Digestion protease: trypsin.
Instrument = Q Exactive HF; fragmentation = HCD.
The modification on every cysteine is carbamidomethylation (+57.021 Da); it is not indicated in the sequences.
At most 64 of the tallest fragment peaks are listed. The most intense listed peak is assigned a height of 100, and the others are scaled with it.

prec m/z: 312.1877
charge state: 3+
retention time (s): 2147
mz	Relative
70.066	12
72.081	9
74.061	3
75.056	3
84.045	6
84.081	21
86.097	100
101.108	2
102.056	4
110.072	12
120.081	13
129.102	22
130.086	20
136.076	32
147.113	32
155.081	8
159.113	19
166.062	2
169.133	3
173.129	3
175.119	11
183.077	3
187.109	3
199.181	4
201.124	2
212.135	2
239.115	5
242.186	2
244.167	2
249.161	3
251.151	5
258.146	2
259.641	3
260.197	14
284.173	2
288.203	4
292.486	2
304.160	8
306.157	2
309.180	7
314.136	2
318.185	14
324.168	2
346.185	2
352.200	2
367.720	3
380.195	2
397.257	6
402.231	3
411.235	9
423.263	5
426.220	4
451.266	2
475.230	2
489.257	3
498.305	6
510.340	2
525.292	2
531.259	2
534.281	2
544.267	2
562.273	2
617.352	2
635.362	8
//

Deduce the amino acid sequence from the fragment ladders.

A precursor at m/z 312.1877 with charge 3+ means a neutral mass of 933.541 Da.

For the y series, read from the C-terminus and start from water plus a proton (19.018):
y1 147.113: +128.095 = K
y2 260.197: +113.084 = L/I
y3 397.257: +137.060 = H
y4 498.305: +101.048 = T
y5 635.362: +137.057 = H
What remains between the final y ion and the whole peptide (MH+)? 299.19 = a stretch that the mass alone does not identify

These singly charged ions give only part of the sequence: <gap 299.19>HTHLK. I and L are not distinguished.

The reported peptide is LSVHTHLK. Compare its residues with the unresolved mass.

LSV weighs 299.185, for the gap of 299.19.
Whole peptide: calculated 933.540 Da, measured 933.541.

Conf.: 0.99
Identified fragments: 72.081: imm(V) | 74.061: y1^2 | 84.081: imm(K-NH3) | 86.097: imm(L/I) | 101.108: imm(K) | 110.072: imm(H) | 129.102: y1-H2O | 130.086: y1-NH3 | 147.113: y1 | 159.113: internal SV-CO | 173.129: a2 | 187.109: internal SV | 201.124: b2 | 239.115: internal HT | 242.186: y2-H2O | 251.151: internal HL | 260.197: y2 | 306.157: internal SVH-H2O | 309.180: y5-H2O^2 | 318.185: y5^2 | 324.168: internal SVH | 352.200: internal THL | 367.720: y6^2 | 397.257: y3 | 402.231: y7-H2O^2 | 411.235: y7^2 | 489.257: internal HTHL | 498.305: y4 | 617.352: y5-H2O | 635.362: y5